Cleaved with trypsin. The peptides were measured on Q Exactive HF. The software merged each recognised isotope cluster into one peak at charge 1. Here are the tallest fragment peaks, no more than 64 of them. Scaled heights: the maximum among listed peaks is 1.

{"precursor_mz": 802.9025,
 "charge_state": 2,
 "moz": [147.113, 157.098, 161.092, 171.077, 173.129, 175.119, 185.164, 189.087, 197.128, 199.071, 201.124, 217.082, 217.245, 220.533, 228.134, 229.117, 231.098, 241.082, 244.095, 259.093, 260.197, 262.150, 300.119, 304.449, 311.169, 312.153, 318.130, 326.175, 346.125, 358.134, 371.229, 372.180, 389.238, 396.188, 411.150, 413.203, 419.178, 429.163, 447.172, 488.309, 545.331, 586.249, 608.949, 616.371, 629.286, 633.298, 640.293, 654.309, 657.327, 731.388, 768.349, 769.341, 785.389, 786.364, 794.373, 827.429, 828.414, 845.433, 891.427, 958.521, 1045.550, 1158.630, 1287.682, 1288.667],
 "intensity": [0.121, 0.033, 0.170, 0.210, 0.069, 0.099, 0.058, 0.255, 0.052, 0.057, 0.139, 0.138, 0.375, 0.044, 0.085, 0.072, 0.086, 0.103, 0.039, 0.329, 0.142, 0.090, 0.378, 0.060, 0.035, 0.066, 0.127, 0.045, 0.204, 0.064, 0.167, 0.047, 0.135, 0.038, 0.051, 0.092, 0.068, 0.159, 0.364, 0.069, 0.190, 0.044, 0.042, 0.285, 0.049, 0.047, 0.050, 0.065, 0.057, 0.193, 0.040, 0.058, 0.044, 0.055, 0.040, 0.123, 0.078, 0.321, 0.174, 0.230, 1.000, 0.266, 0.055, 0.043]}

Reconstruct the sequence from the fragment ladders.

The neutral mass calculated from the precursor m/z 802.9025 and charge 2+ is 1603.790 Da.

The y ions, taken from the C-terminus, build up from water plus a proton (19.018):
y1 147.113: +128.095 = K
y2 260.197: +113.084 = L/I
y3 389.238: +129.041 = E
y4 488.309: +99.071 = V
y5 545.331: +57.022 = G
y6 616.371: +71.040 = A
y7 731.388: +115.017 = D
y8 845.433: +114.045 = N
y9 958.521: +113.088 = L/I
y10 1045.550: +87.029 = S
y11 1158.630: +113.080 = L/I
y12 1287.682: +129.052 = E
From the last y ion to the whole peptide (MH+): 317.12 = a gap (could be M + W, in either order)

b ladder from the N-terminus, baseline proton = 1.007:
b2 189.087: +188.080 = a gap (could be G + M, or S + T, in either order)
b3 318.130: +129.043 = E
b4 447.172: +129.042 = E

These singly charged ions give only part of the sequence: <188.080>EELSLNDAGVELK. Each L may be isoleucine.

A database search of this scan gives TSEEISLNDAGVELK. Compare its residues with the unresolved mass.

TS weighs 188.080, for the gap of 188.080.
The whole peptide comes to 1603.794 Da, against 1603.790 measured.

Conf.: near certain, 99%
Fragment assignments: {"147.113": "y1", "260.197": "y2", "389.238": "y3", "488.309": "y4", "545.331": "y5", "616.371": "y6", "731.388": "y7", "845.433": "y8", "958.521": "y9", "1045.550": "y10", "1158.630": "y11", "1287.682": "y12", "189.087": "b2", "318.130": "b3", "447.172": "b4", "371.229": "y3-H2O", "827.429": "y8-H2O", "828.414": "y8-NH3", "171.077": "b2-H2O", "300.119": "b3-H2O", "429.163": "b4-H2O", "629.286": "b6-H2O", "161.092": "a2", "419.178": "a4", "157.098": "internal GV", "173.129": "internal IS-CO", "199.071": "internal SE-H2O", "201.124": "internal IS", "217.082": "internal SE", "228.134": "internal LN", "229.117": "internal VE", "231.098": "internal EE-CO", "241.082": "internal EE-H2O", "244.095": "internal DAG", "259.093": "internal EE", "346.125": "internal SEE", "358.134": "internal NDAG"}